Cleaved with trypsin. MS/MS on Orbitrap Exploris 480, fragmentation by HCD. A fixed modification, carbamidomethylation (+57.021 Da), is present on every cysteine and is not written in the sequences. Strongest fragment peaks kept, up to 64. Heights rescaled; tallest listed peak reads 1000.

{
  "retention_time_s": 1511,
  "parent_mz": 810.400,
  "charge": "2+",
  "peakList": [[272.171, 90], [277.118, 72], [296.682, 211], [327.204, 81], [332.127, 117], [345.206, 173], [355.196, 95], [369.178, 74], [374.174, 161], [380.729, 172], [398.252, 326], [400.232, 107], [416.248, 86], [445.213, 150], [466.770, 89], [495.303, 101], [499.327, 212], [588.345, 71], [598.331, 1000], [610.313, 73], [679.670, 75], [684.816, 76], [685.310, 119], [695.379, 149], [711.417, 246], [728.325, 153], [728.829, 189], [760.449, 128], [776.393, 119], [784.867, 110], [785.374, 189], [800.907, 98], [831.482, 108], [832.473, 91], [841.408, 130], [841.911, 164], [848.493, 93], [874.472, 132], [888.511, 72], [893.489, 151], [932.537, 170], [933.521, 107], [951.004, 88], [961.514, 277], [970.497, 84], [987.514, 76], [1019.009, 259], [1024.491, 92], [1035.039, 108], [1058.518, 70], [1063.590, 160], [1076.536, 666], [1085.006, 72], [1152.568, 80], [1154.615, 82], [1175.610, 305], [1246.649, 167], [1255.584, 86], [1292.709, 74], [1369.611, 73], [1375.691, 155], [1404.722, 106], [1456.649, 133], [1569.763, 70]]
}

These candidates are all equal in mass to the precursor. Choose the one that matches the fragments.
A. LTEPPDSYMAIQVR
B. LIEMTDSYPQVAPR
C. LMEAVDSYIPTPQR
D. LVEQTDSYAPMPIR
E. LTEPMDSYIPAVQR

Option C: LMEAVDSYIPTPQR. Ion types: b and y; matched: 0 for A, 1 for B, 10 for C, 0 for D and 1 for E.

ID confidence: 0.90
Fragment annotation: 400.23: y3; 598.33: y5; 711.42: y6; 961.51: y8; 1076.54: y9; 1175.61: y10; 1246.65: y11; 1375.69: y12; 374.17: b3; 445.21: b4; 728.33: b7-H2O; 332.13: int(MEA)